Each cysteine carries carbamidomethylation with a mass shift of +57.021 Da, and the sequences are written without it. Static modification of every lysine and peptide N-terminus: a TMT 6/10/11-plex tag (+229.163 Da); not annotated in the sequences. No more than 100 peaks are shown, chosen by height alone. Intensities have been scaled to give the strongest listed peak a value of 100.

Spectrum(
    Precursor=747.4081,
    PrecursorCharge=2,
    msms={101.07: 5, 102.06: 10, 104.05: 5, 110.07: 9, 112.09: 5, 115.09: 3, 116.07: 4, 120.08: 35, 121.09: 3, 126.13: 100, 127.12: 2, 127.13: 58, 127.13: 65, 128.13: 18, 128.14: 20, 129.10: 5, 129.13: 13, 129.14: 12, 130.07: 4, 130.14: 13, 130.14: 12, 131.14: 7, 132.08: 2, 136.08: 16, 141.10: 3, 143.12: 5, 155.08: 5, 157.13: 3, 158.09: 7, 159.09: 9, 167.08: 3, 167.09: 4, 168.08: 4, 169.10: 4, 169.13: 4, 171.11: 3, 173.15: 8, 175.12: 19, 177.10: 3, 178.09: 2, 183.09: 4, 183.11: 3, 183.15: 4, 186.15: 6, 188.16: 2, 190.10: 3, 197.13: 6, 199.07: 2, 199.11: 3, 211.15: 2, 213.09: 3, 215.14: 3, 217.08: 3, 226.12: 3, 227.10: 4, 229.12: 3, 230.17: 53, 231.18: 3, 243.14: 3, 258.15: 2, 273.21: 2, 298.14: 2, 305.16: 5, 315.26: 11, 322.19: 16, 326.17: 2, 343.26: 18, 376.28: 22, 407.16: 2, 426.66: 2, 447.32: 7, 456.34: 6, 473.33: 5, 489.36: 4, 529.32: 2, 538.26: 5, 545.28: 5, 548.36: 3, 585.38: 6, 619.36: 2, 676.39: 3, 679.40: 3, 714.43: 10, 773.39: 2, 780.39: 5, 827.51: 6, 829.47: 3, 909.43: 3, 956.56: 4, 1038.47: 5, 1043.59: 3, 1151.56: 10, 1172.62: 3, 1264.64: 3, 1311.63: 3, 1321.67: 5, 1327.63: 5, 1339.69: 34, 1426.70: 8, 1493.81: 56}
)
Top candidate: IIQ[Deamidated]ELESEFR - very high, 99%
PTMs: deamidation on Q3
Formula: C64[13C]4H109N14[15N]O22
Calculated mass: 1492.7976 Da
Error: +2.7 ppm
Share of listed intensity explained: 67%
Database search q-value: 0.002
Measured neutral mass: 1492.802 Da
What each peak is: Imm-E at 102.06, Imm-R-NH3 at 112.09, Imm-F at 120.08, Imm-F M+1 at 121.09, reporter ion at 126.13, reporter ion at 127.12, reporter ion at 127.13, reporter ion at 127.13, reporter ion at 128.13, reporter ion at 128.14, reporter ion at 129.13, reporter ion at 129.14, reporter ion at 130.14, reporter ion at 130.14, reporter ion at 131.14, y1-NH3 at 158.09, y1 at 175.12, intact tag at 230.17, intact tag M+1 at 231.18, y2-NH3 at 305.16, a1 at 315.26, y2 at 322.19, b1 at 343.26, b2 at 456.34, y4 at 538.26, b3 at 585.38, b4 at 714.43, y6 at 780.39, b5 at 827.51, y7 at 909.43, b6 at 956.56, y8 at 1038.47, b7 at 1043.59, y9 at 1151.56, b8 at 1172.62, prec at 1493.81

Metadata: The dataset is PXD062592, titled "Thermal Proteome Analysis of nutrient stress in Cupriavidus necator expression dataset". The sample was prepared from Cupriavidus necator H16. Sample conditions: strain: H16; material: cells. The digestion used trypsin. Run on Q Exactive. Processing: isotope clusters collapsed and converted to charge 1; other peaks left as measured.